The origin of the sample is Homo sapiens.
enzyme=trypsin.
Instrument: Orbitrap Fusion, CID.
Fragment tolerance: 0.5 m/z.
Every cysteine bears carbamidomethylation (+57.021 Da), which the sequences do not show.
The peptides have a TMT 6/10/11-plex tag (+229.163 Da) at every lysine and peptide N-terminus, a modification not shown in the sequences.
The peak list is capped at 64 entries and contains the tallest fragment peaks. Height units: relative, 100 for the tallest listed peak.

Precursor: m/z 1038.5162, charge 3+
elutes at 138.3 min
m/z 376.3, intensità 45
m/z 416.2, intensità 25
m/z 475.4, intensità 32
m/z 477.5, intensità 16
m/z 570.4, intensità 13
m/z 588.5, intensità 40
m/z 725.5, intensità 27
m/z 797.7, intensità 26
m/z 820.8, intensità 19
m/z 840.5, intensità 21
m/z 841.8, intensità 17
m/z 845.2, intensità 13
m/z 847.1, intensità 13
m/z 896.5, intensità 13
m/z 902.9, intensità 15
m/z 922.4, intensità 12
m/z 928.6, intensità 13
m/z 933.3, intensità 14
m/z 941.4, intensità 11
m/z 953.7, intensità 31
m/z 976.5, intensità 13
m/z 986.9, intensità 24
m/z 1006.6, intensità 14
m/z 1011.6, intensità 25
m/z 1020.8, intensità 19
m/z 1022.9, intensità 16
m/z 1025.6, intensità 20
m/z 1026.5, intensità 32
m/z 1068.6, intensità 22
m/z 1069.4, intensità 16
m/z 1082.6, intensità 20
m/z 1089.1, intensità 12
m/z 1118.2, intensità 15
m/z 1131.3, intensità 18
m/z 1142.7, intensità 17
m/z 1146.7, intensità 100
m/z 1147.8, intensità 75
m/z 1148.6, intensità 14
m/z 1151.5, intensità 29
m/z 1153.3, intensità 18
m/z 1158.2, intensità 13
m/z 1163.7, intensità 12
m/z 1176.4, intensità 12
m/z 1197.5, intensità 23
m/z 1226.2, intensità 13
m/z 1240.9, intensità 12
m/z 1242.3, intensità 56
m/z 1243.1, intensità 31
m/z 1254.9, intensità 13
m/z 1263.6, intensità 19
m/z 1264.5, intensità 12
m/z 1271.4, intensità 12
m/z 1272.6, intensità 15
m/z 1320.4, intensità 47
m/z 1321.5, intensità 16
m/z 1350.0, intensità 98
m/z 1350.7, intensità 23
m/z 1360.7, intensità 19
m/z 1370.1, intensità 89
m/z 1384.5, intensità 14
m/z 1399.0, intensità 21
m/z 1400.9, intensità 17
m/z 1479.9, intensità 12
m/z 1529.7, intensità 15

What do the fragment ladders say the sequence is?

Neutral precursor mass: 3112.527 Da, from m/z 1038.5162 at charge 3+.

y ladder, starting at 19.018 for water plus a proton, read from the C-terminus:
y1 376.3: +357.3 = K(+229.16)
y2 475.4: +99.1 = V
y3 588.5: +113.1 = L/I
y4 725.5: +137.0 = H
y5 840.5: +115.0 = D
y6 953.7: +113.2 = L/I
y7 1068.6: +114.9 = D
y8 1197.5: +128.9 = E
From: last y ion; to: whole peptide (MH+); difference: 1916.0 = a gap, not read here

b series (read from the N-terminus; start 1.007, a proton):
b(n) 416.2: +415.2 = a gap consistent with W, or A + D, or E + G, or S + V, after taking off the terminal +229.16
b(n) 570.4: +154.2 = a gap consistent with G + P
b(n) 797.7: +227.3 = a gap consistent with A + R, or L/I + N, or Q + V
b(n) 896.5: +98.8 = V
b(n) 1011.6: +115.1 = D
b(n) 1142.7: +131.1 = M
b(n) 1400.9: +258.2 = perhaps E + E
b(n) 1529.7: +128.8 = E

Given the precursor mass, the b ion at 1529.7 and the y ion at 1197.5 break bonds that are 387.3 apart: a gap, not read here

Putting the steps together: <gap 415.2><gap 154.2><gap 227.3>VDM<gap 258.2>E<gap 387.3>EDLDHLVK. This is not a full sequence. Leu and Ile weigh the same, so both are written L.

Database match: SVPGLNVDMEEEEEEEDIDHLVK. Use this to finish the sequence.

Gap 415.2 -> (tmt)-SV (415.263)
Gap 154.2 -> PG (154.074)
Gap 227.3 -> LN (227.127)
Gap 258.2 -> EE (258.085)
Gap 387.3 -> EEE (387.128)
Whole peptide: calculated 3112.516 Da, measured 3112.527.

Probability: 99%
Peak labels: 1350.0 is y21^2, 1320.4 is b21^2, 376.3 is y1, 588.5 is y3, 475.4 is y2, 953.7 is y6, 725.5 is y4, 797.7 is b6, 416.2 is b2, 1011.6 is b8, 986.9 is y14^2, 1197.5 is y8, 1068.6 is y7, 840.5 is y5, 1263.6 is b20^2 or y19-18^2, 1360.7 is b22-18^2, 1142.7 is b9, 1400.9 is b11, 1069.4 is y7 13C, 477.5 is y6^2, 1272.6 is y19^2, 1529.7 is b12, 933.3 is y22^3, 896.5 is b7, 570.4 is b4, 922.4 is y13^2